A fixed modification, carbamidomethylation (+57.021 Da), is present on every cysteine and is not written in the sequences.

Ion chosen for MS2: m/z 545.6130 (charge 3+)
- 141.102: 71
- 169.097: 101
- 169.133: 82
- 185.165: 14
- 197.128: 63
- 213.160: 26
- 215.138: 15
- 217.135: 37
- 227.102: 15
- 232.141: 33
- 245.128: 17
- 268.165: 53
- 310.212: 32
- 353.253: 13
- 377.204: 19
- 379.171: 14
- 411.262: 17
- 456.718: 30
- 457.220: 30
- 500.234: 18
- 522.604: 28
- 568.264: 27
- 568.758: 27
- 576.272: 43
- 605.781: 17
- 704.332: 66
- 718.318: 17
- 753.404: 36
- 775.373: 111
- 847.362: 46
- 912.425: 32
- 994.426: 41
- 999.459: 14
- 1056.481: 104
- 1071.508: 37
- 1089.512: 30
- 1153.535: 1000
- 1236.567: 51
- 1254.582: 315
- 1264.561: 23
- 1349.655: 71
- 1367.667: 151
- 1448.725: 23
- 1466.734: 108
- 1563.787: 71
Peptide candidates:
- APVLTPGSHAQSQEGR (very strong, 99%)
PTMs: none; Precursor error: -0.0 ppm; Measured neutral mass: 1633.817 Da
Annotated peaks:
- 141.102: 71 = a2
- 169.097: 101 = b2
- 169.133: 82 = int. PV-CO
- 185.165: 14 = int. VL-CO
- 197.128: 63 = int. PV
- 213.160: 26 = int. VL
- 215.138: 15 = int. LT
- 217.135: 37 = unknown
- 227.102: 15 = unknown
- 232.141: 33 = y2
- 245.128: 17 = unknown
- 268.165: 53 = b3
- 310.212: 32 = int. PVL
- 353.253: 13 = unknown
- 377.204: 19 = unknown
- 379.171: 14 = int. PGSH
- 411.262: 17 = int. PVLT
- 456.718: 30 = y8²⁺
- 457.220: 30 = y8²⁺+i
- 500.234: 18 = y9²⁺
- 522.604: 28 = unknown
- 568.264: 27 = y11-H2O²⁺
- 568.758: 27 = y11-NH3²⁺
- 576.272: 43 = y5
- 605.781: 17 = unknown
- 704.332: 66 = y6
- 718.318: 17 = unknown
- 753.404: 36 = unknown
- 775.373: 111 = y7
- 847.362: 46 = unknown
- 912.425: 32 = y8
- 994.426: 41 = unknown
- 999.459: 14 = y9
- 1056.481: 104 = y10
- 1071.508: 37 = unknown
- 1089.512: 30 = unknown
- 1153.535: 1000 = y11
- 1236.567: 51 = y12-H2O
- 1254.582: 315 = y12
- 1264.561: 23 = unknown
- 1349.655: 71 = y13-H2O
- 1367.667: 151 = y13
- 1448.725: 23 = y14-H2O
- 1466.734: 108 = y14
- 1563.787: 71 = y15

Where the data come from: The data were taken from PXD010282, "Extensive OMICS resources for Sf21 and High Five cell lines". Organisms in this study: Spodoptera frugiperda and Trichoplusia ni. Conditions of this sample: strain: High Five; material: cells; extract: tryptic peptides, high pH reversed-phase prefractionated; method: MaxQuant Andromeda peak list, HCD FTMS. Proteins were subjected to digestion with trypsin. Multiply charged fragments may be listed at their singly charged m/z, since the data were charge-deconvoluted.